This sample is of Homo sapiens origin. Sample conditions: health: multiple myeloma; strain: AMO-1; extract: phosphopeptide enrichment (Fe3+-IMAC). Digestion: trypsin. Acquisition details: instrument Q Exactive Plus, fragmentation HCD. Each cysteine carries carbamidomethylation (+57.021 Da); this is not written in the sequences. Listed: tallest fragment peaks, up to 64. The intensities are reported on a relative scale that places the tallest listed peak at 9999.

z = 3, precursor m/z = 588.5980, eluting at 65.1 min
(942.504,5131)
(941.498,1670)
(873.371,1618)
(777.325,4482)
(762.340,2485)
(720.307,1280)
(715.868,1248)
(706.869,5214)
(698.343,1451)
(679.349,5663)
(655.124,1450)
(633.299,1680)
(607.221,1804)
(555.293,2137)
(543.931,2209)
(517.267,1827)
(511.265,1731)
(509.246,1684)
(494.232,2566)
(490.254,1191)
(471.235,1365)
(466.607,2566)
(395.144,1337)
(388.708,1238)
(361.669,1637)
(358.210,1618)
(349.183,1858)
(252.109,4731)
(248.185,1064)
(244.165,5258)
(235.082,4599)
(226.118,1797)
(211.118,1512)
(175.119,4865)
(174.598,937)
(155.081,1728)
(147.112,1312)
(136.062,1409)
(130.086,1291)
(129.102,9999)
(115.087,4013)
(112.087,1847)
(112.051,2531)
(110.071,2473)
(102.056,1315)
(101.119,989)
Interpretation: ARS[Phospho]PDLGPQEQM[Oxidation]NPK [almost certain, 99%]
Matched intensity: 45%; Backbone bonds with an ion: 9 of 14; Source protein: Zinc finger and SCAN domain-containing protein 29 (ZSCAN29, Q8IWY8); Location: 151-165; Organism: Homo sapiens; Residues the ladder does not order: A1-S3, P4-D5, P8-Q9, Q11-M12
Matched peaks: y1 at 147.112, y2 at 244.165, y3 at 358.210, y5 at 633.299, y6 at 762.340, y8++ at 494.232, b3 at 395.144, b5 at 607.221, b6 at 720.307, b7 at 777.325, y1-H2O at 129.102, y1-NH3 at 130.086, y6-CH4SO at 698.343, y7-NH3 at 873.371, b2-NH3 at 211.118, b5-H3PO4 at 509.246, b7-H3PO4 at 679.349, b8-H3PO4++ at 388.708, imm(E) at 102.056, imm(R-NH3) at 112.087